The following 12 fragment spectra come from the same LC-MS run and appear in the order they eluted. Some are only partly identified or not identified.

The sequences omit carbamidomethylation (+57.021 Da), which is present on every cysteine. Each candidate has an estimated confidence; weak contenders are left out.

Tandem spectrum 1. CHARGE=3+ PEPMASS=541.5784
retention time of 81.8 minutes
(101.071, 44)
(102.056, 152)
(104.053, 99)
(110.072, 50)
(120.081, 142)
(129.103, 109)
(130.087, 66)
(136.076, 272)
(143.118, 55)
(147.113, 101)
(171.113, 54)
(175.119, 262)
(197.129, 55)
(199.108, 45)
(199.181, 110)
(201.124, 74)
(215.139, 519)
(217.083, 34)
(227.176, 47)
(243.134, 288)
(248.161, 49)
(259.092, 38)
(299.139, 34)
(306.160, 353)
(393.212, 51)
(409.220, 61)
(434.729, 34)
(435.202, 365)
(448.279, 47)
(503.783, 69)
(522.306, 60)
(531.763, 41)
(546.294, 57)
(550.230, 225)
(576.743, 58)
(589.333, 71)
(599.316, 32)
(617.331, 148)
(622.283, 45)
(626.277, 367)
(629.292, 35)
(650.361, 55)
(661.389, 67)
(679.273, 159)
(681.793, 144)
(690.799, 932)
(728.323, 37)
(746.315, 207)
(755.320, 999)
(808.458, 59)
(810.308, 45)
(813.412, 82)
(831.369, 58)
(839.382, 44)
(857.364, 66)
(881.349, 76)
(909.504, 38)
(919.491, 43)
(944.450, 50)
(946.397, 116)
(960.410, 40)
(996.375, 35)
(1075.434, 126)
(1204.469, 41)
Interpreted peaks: y1 +R = 175.119 | y2 +M = 306.160 | y3 +E = 435.202 | y4 +N(+0.98) = 550.230 | y5 +E = 679.273 | y6 +M = 810.308 | y7 +A = 881.349 | y8 +D = 996.375 | y9++ +R = 576.743 | y10++ +V = 626.277 | y11++ +E = 690.799 | y12++ +E = 755.320 | b2 +IE = 243.134 | b7 = 813.412 | b8 +M = 944.450 | y11-H2O++ = 681.793 | y12-H2O++ = 746.315 | a2 = 215.139 | EE internal = 259.092 | E immonium = 102.056 | M immonium = 104.053
Plausible peptides: {"IEEVRDAMEN(+0.98)EMR": "confident, 99%"}
Mods: deamidation on N10; Elemental formula: C64H107N19O26S2; Species: Homo sapiens

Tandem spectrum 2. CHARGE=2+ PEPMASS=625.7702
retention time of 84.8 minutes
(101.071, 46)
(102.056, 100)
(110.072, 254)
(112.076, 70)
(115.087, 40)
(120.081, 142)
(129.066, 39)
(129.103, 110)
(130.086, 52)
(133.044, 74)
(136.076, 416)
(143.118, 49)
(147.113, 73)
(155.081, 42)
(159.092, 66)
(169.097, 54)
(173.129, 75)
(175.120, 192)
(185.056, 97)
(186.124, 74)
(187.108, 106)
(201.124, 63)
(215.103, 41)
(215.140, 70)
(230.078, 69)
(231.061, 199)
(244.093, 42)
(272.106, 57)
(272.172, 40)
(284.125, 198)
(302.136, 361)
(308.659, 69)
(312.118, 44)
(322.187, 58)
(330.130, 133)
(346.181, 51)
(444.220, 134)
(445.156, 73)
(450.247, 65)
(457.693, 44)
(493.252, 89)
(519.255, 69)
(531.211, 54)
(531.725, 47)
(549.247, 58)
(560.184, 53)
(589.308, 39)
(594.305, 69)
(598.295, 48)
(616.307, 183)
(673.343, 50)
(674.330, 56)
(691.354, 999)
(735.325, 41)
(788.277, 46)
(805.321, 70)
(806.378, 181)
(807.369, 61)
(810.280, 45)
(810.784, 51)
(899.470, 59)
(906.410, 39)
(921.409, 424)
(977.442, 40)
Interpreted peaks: y1 +R = 175.120 | y2 +F = 322.187 | y4 +GN = 493.252 | y5 +T = 594.305 | y6 +P = 691.354 | y6++ = 346.181 | y7 +D = 806.378 | y8 +D = 921.409 | b2 +DN(+0.98) = 231.061 | b3 +V = 330.130 | b4 +D = 445.156 | b5 +D = 560.184 | y6-H2O = 673.343 | y6-NH3 = 674.330 | b3-H2O = 312.118 | a3 = 302.136 | N(+0.98)V-CO internal = 187.108 | N(+0.98)V internal = 215.103 | F immonium = 120.081
Plausible peptides: {"DN(+0.98)VDDPTGNFR": "confident, 99%"}
Mods: deamidation on N2; Elemental formula: C51H75N15O22; Species: Homo sapiens

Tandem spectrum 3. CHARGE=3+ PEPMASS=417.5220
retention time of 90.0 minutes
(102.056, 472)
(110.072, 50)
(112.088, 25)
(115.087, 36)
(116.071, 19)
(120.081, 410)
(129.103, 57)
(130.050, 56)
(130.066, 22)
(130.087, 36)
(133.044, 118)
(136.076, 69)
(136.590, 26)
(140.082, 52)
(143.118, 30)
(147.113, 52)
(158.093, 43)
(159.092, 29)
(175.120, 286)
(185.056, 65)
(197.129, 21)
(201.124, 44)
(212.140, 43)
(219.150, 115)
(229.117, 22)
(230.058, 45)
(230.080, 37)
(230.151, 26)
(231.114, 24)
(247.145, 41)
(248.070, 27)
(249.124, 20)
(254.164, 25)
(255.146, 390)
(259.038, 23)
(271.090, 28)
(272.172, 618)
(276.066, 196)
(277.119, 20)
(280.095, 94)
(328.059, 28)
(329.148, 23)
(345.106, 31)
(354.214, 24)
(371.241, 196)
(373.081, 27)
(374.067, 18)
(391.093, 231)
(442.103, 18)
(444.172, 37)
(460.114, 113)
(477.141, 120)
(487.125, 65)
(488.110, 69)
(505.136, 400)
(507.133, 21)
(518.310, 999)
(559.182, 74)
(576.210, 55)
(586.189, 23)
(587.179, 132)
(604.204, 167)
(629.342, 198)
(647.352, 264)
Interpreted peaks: y1 +R = 175.120 | y2 +P = 272.172 | y2++ = 136.590 | y3 +V = 371.241 | y4 +F = 518.310 | y5 +E = 647.352 | b2 +CD = 276.066 | b3 +D = 391.093 | b4 +N = 505.136 | b5 +V = 604.204 | y1-NH3 = 158.093 | y2-H2O = 254.164 | y2-NH3 = 255.146 | y3-NH3 = 354.214 | y5-H2O = 629.342 | b3-H2O = 373.081 | b4-H2O = 487.125 | b4-NH3 = 488.110 | b5-H2O = 586.189 | b5-NH3 = 587.179 | a1 = 133.044 | a2 = 248.070 | a4 = 477.141 | a5 = 576.210 | VP internal = 197.129 | VE-CO internal = 201.124 | FV-CO internal = 219.150 | VE internal = 229.117 | DN internal = 230.080 | FV internal = 247.145 | EF-CO internal = 249.124 | EF internal = 277.119 | DNV internal = 329.148 | DDN internal = 345.106 | DDNV internal = 444.172 | E immonium = 102.056 | R-NH3 immonium = 112.088 | F immonium = 120.081
Plausible peptides: {"CDDNVEFVPR": "confident, 99%"}
Mods: only the fixed ones; Elemental formula: C52H79N15O19S

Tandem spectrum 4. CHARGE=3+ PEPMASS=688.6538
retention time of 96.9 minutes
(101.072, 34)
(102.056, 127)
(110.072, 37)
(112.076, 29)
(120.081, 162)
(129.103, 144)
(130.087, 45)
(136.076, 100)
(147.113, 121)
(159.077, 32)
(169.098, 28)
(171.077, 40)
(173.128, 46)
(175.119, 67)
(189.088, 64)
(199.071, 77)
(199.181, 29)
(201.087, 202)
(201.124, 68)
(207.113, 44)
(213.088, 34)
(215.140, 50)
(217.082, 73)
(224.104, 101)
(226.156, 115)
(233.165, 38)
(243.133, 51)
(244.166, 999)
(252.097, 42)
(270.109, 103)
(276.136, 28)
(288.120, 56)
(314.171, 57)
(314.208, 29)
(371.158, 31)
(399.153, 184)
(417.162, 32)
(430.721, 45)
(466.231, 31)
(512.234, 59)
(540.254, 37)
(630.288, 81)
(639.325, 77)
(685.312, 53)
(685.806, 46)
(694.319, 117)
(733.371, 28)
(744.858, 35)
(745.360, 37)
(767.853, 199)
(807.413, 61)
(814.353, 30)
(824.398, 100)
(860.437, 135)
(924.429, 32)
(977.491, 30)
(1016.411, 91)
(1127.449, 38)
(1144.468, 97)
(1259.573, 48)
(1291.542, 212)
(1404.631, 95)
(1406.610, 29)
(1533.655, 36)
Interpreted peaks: y1 +K = 147.113 | y2 +P = 244.166 | y11 = 1259.573 | y11++ = 630.288 | y12++ +Q = 694.319 | y13++ +F = 767.853 | y14++ +L = 824.398 | y16++ +AE = 924.429 | b2 +ES = 217.082 | b3 +A = 288.120 | b4 +E = 417.162 | y1-H2O = 129.103 | y1-NH3 = 130.087 | y2-H2O = 226.156 | y12-H2O++ = 685.312 | y12-NH3++ = 685.806 | b2-H2O = 199.071 | b3-H2O = 270.109 | b4-H2O = 399.153 | b5-H2O = 512.234 | a1 = 102.056 | a2 = 189.088 | SA internal = 159.077 | PA internal = 169.098 | AE internal = 201.087 | DP internal = 213.088 | EL-CO internal = 215.140 | EL internal = 243.133 | FQ internal = 276.136 | AEL internal = 314.171 | Q immonium = 101.072 | F immonium = 120.081
Plausible peptides: {"ESAELFQSDEMRPANDPK": "fairly confident, 90%"}
Mods: none; Elemental formula: C86H134N24O33S; Species: Homo sapiens

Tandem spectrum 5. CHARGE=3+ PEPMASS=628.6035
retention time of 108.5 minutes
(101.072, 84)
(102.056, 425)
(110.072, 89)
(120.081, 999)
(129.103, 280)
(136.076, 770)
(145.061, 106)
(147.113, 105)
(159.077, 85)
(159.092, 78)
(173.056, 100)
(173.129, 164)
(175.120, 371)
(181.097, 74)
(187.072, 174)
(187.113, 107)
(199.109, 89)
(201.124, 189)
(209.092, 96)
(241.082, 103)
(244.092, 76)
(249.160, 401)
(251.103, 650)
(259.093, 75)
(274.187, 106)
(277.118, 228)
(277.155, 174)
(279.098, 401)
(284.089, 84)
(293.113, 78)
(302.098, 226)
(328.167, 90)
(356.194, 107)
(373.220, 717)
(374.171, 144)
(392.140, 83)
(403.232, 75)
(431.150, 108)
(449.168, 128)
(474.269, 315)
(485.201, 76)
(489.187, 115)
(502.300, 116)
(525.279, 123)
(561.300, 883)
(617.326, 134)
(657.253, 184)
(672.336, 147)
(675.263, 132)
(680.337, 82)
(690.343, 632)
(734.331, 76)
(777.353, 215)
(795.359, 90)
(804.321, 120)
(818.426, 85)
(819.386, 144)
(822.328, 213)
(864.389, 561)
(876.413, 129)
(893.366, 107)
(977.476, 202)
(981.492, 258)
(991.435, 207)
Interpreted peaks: y1 +R = 175.120 | y3 +PT = 373.220 | y3++ = 187.113 | y4 +T = 474.269 | y5 +S = 561.300 | y6 +E = 690.343 | y7 +E = 819.386 | y8 +G = 876.413 | y9 +N(+0.98) = 991.435 | b3 +EPF = 374.171 | b6 +EDG = 675.263 | b7 +F = 822.328 | b8 +A = 893.366 | y3-NH3 = 356.194 | y6-H2O = 672.336 | b2-H2O = 209.092 | b4-H2O = 485.201 | b6-H2O = 657.253 | b7-H2O = 804.321 | a1 = 102.056 | a2 = 199.109 | DG-CO internal = 145.061 | AN(+0.98)-CO internal = 159.077 | DG internal = 173.056 | AN(+0.98) internal = 187.072 | EE-H2O internal = 241.082 | AN(+0.98)G internal = 244.092 | EE internal = 259.093 | FE internal = 277.118 | EDG-H2O internal = 284.089 | EDG internal = 302.098 | FEDG internal = 449.168 | F immonium = 120.081
Plausible peptides: {"EPFEDGFAN(+0.98)GEESTPTR": "confident, 99%"}
Mods: deamidation on N9; Elemental formula: C80H114N20O33; Species: Homo sapiens

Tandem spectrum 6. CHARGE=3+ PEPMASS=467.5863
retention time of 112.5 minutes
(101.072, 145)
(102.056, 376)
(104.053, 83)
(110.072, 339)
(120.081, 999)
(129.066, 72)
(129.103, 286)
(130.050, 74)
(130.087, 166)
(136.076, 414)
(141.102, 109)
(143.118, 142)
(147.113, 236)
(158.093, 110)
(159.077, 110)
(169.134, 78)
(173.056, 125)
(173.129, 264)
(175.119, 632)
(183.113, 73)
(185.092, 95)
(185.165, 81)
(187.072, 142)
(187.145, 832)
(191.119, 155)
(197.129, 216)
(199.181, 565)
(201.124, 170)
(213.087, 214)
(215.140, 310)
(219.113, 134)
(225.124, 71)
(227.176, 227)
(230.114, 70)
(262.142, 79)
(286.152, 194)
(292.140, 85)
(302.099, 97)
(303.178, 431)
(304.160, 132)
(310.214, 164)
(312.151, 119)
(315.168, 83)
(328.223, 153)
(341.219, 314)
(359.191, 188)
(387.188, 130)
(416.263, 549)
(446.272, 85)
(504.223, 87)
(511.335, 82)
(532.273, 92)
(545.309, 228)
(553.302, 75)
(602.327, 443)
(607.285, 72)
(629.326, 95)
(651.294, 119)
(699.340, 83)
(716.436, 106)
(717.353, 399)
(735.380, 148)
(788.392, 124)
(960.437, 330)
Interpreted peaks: y1 +R = 175.119 | y2 +Q = 303.178 | y3 +I = 416.263 | y4 +E = 545.309 | y5 +G = 602.327 | y6 +N(+0.98) = 717.353 | y7 +A = 788.392 | y9 +GD = 960.437 | b2 +LL = 227.176 | b3 +T = 328.223 | y1-NH3 = 158.093 | y2-NH3 = 286.152 | y6-H2O = 699.340 | b3-H2O = 310.214 | a2 = 199.181 | DAN(+0.98) internal = 302.099 | TIGD internal = 387.188 | Q immonium = 101.072 | E immonium = 102.056
Plausible peptides: {"LLTIGDAN(+0.98)GEIQR": "confident, 99%"}
Mods: deamidation on N8; Elemental formula: C59H101N17O22; Species: Homo sapiens

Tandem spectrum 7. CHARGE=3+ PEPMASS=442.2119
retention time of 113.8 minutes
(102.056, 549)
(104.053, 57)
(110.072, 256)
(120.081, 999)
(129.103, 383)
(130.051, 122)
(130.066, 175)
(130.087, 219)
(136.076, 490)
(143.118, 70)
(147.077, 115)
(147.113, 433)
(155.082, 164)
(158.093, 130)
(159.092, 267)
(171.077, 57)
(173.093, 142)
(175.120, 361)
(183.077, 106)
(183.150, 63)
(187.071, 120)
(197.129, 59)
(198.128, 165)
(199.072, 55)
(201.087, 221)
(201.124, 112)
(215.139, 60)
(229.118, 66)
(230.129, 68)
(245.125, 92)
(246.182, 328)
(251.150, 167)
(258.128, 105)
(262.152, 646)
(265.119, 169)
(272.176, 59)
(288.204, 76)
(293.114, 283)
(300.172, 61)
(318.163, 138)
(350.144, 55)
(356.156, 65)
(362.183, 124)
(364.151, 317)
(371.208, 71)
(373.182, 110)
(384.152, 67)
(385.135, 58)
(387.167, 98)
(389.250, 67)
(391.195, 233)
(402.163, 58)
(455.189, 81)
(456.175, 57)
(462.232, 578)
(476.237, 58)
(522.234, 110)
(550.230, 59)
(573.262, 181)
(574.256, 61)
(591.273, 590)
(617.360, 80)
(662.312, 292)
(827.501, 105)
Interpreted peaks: y1 +R = 175.120 | y2 +S = 262.152 | y3 +E = 391.195 | y4 +A = 462.232 | y5 +E = 591.273 | y6 +A = 662.312 | b2 +YE = 293.114 | b3 +A = 364.151 | b4 +W = 550.230 | y1-NH3 = 158.093 | y2-NH3 = 245.125 | y3-H2O = 373.182 | y5-H2O = 573.262 | a2 = 265.119 | a4 = 522.234 | EA-CO internal = 173.093 | EA-H2O internal = 183.077 | EA internal = 201.087 | WL-CO internal = 272.176 | WL internal = 300.172 | AWL internal = 371.208 | EAW internal = 387.167 | E immonium = 102.056 | Y immonium = 136.076 | W immonium = 159.092
Plausible peptides: {"YEAWLAEAESR": "confident, 99%"}
Mods: none; Elemental formula: C59H85N15O20; Species: Homo sapiens

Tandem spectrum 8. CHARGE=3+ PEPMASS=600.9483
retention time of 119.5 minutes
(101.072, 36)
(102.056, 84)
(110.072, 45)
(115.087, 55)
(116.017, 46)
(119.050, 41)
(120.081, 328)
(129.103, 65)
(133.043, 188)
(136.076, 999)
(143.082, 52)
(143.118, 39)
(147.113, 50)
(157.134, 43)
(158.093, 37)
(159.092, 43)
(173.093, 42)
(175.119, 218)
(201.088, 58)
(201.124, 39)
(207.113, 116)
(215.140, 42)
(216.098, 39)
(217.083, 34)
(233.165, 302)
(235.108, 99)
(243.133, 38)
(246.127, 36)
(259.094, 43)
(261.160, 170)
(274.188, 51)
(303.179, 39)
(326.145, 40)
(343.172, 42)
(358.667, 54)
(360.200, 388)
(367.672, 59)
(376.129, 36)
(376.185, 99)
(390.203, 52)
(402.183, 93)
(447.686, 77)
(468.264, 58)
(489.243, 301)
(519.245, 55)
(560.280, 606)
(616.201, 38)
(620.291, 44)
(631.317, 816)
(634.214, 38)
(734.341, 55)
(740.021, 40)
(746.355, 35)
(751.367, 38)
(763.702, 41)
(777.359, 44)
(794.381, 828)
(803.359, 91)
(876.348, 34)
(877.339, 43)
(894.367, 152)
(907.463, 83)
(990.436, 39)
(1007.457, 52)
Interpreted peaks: y1 +R = 175.119 | y2 +Q = 303.179 | y3 +G = 360.200 | y4 +E = 489.243 | y5 +A = 560.280 | y6 +A = 631.317 | y7 +Y = 794.381 | y8 +L = 907.463 | b2 +FL = 261.160 | b3 +E = 390.203 | b4 +E = 519.245 | b5 +T = 620.291 | b6 +N = 734.341 | b7 +C = 894.367 | b8 +L = 1007.457 | y1-NH3 = 158.093 | y3-NH3 = 343.172 | y7-NH3 = 777.359 | b7-NH3 = 877.339 | a2 = 233.165 | AA-CO internal = 115.087 | AA internal = 143.082 | AE-CO internal = 173.093 | AE internal = 201.088 | YA-CO internal = 207.113 | LE-CO internal = 215.140 | TN internal = 216.098 | YA internal = 235.108 | LE internal = 243.133 | EE internal = 259.094 | TNC internal = 376.129 | Q immonium = 101.072 | E immonium = 102.056 | F immonium = 120.081 | C(cam) immonium = 133.043 | Y immonium = 136.076
Plausible peptides: {"FLEETNCLYAAEGQR": "confident, 99%"}
Mods: only the fixed ones; Elemental formula: C77H117N21O27S; Species: Homo sapiens

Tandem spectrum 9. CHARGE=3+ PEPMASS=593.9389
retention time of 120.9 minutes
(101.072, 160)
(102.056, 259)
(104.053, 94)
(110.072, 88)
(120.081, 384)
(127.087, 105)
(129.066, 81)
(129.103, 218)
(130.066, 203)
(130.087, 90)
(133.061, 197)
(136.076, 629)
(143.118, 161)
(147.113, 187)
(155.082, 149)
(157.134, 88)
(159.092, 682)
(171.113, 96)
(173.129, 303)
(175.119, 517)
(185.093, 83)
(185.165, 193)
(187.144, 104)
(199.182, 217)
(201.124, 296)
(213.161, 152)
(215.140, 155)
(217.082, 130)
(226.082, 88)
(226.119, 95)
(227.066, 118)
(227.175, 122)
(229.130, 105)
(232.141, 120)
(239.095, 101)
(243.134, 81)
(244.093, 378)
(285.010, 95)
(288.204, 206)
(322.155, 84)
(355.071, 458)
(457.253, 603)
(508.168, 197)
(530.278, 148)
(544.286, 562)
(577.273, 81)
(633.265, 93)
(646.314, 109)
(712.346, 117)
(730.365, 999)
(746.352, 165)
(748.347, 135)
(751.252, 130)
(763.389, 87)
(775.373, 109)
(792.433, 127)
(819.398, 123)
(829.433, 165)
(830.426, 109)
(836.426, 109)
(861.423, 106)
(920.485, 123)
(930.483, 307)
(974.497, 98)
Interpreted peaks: y1 +R = 175.119 | y2 +G = 232.141 | y4 +PQ = 457.253 | y4++ = 229.130 | y5 +S = 544.286 | y6 +W = 730.365 | y7 +V = 829.433 | y8 +T = 930.483 | b2 +N(+0.98)Q = 244.093 | b6 = 751.252 | b2-H2O = 226.082 | b2-NH3 = 227.066 | VT-CO internal = 173.129 | SP internal = 185.093 | VT internal = 201.124 | PQ internal = 226.119 | YDND internal = 508.168 | Q immonium = 101.072 | Y immonium = 136.076 | W immonium = 159.092
Plausible peptides: {"N(+0.98)QYDNDVTVWSPQGR": "leaning, 75%", "NQ(+0.98)YDNDVTVWSPQGR": "doubtful, 25%"}
Same sequence; the site is what is uncertain.
Species: Homo sapiens

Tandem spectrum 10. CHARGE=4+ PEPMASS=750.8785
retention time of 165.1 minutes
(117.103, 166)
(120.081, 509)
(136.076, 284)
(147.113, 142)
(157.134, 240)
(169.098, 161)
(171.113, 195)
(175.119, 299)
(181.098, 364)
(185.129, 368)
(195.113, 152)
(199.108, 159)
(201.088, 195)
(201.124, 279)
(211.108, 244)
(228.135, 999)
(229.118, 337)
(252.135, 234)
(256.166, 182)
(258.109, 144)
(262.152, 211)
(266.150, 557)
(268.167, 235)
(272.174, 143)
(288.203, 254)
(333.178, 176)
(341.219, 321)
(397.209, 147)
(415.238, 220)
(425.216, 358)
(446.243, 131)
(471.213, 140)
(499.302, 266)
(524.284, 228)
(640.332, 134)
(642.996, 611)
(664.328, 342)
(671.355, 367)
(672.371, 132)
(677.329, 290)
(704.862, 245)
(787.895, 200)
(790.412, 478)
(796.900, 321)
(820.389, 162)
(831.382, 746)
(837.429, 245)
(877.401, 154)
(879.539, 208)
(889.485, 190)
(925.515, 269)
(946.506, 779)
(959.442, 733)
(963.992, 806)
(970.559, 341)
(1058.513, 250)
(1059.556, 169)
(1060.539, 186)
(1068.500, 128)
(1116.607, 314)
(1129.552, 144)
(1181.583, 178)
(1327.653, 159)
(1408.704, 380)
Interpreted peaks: y1 +R = 175.119 | y2 +S = 262.152 | y3 +Y = 425.216 | y4 +V = 524.284 | y5 +F = 671.355 | y6 +C = 831.382 | y7 +Q = 959.442 | y8 +V = 1058.513 | y9 +A = 1129.552 | y11 +PT = 1327.653 | y11++ = 664.328 | y14++ +PPA = 796.900 | b2 +VQ = 228.135 | b3 +L = 341.219 | b8 = 925.515 | b12++ = 640.332 | b13 +E = 1408.704 | b13++ = 704.862 | b16++ +PPA = 837.429 | y14-H2O++ = 787.895 | b2-NH3 = 211.108 | AP internal = 169.098 | AV internal = 171.113 | PT-H2O internal = 181.098 | PP internal = 195.113 | PT internal = 199.108 | AE internal = 201.088 | GAE internal = 258.109 | PPA internal = 266.150 | F immonium = 120.081 | Y immonium = 136.076
Plausible peptides: {"VQLLEDRAPGAEEPPAPTAVQCFVYSR": "confident, 99%"}
Mods: only the fixed ones; Elemental formula: C132H206N36O42S; Species: Homo sapiens

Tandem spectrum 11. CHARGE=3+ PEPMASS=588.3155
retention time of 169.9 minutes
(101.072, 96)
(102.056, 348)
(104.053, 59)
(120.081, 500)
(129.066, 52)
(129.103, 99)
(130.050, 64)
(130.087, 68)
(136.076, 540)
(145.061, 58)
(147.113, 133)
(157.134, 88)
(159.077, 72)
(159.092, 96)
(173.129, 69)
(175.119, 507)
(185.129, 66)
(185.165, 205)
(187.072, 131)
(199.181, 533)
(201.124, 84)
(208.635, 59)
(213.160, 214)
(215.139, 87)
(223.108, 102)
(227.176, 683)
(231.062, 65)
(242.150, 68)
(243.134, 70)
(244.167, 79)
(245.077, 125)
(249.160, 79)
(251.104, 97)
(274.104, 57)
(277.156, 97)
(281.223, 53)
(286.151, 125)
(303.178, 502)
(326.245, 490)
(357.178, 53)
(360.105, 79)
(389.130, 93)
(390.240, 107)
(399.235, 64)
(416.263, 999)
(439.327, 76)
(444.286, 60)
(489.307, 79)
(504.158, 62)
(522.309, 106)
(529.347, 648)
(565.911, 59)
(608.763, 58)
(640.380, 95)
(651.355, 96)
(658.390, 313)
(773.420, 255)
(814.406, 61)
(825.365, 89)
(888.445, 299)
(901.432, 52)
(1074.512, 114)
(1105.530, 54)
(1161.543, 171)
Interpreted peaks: y1 +R = 175.119 | y2 +Q = 303.178 | y3 +L = 416.263 | y3++ = 208.635 | y4 +L = 529.347 | y5 +E = 658.390 | y6 +D = 773.420 | y7 +D = 888.445 | y9 +GE = 1074.512 | y10 +S = 1161.543 | b2 +LL = 227.176 | b3 +V = 326.245 | b4 +L = 439.327 | y2-NH3 = 286.151 | y3-NH3 = 399.235 | y5-H2O = 640.380 | a2 = 199.181 | SG internal = 145.061 | GE-CO internal = 159.077 | LV-CO internal = 185.165 | GE internal = 187.072 | LV internal = 213.160 | EL-CO internal = 215.139 | YS-CO internal = 223.108 | DD internal = 231.062 | LQ internal = 242.150 | EL internal = 243.134 | ED internal = 245.077 | LY-CO internal = 249.160 | YS internal = 251.104 | SGE internal = 274.104 | LY internal = 277.156 | EDD internal = 360.105 | SGED internal = 389.130 | LVLY internal = 489.307 | Q immonium = 101.072 | E immonium = 102.056 | Y immonium = 136.076
Plausible peptides: {"LLVLYSGEDDELLQR": "confident, 99%"}
Mods: none; Elemental formula: C78H127N19O27; Species: Homo sapiens

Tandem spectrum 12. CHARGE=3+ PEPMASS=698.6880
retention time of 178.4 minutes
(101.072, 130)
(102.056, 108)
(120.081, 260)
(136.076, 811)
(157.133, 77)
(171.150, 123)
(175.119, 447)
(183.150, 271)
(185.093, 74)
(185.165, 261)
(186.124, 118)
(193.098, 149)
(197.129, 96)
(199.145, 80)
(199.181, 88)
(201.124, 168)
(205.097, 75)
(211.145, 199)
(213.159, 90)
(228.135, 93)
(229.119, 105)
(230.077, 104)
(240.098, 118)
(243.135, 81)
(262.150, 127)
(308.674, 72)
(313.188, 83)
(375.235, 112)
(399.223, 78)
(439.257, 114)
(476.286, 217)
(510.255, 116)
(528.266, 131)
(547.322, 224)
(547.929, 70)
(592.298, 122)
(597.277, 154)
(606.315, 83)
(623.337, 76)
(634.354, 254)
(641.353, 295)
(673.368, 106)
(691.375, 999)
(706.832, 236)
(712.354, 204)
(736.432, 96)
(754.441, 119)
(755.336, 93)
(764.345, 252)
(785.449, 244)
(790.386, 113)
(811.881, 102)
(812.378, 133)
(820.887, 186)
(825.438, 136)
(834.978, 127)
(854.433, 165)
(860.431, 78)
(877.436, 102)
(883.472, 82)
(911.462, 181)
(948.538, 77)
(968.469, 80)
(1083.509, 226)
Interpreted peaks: y1 +R = 175.119 | y2 +S = 262.150 | y3 +L = 375.235 | y4 +T = 476.286 | y5 +A = 547.322 | y6 +S = 634.354 | y7 +G = 691.375 | y8 +Y = 854.433 | y9 +G = 911.462 | y10 +G = 968.469 | y11 +N(+0.98) = 1083.509 | b2 +SP = 185.093 | b4 +IT = 399.223 | b5 +E = 528.266 | b6 +L = 641.353 | b7 +L = 754.441 | b8 +E = 883.472 | y6-H2O++ = 308.674 | y7-H2O = 673.368 | y12-H2O++ = 597.277 | b5-H2O = 510.255 | b6-H2O = 623.337 | b7-H2O = 736.432 | PI-CO internal = 183.150 | LS internal = 201.124 | PI internal = 211.145 | N(+0.98)GG internal = 230.077 | EL internal = 243.135 | Q immonium = 101.072 | E immonium = 102.056 | Y immonium = 136.076
Plausible peptides: {"SPITELLEQN(+0.98)GGYGSATLSR": "confident, 98%"}
Mods: deamidation on N10; Elemental formula: C89H144N24O34; Species: Homo sapiens

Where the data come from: This one is from Homo sapiens. Conditions of this sample: material: colorectal tissue, microdissected cells (FFPE); clinical group: adenoma. Protease: trypsin. Ion dissociation was performed by HCD.